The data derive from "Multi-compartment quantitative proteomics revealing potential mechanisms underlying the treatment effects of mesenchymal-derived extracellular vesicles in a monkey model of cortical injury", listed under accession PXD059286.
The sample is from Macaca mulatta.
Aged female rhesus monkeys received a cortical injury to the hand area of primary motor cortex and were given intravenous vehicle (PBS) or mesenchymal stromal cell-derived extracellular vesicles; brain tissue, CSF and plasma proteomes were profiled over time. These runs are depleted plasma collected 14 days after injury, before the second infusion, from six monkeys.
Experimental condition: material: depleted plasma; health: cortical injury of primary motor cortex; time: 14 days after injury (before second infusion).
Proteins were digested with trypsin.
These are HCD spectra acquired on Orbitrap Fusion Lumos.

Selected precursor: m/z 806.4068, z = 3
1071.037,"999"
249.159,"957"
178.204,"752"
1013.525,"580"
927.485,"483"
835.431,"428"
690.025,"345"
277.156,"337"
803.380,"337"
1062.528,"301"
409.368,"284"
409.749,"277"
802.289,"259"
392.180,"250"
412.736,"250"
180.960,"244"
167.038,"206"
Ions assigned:
y16++: 927.485
y18++: 1013.525
y19++: 1071.037
b2: 277.156
b3: 392.180
y19-NH3++: 1062.528
a2: 249.159
Shortlist:
1. YLDATGQWGKVGVEHRDQVMK - 0.60
Neutral mass: 2416.199 Da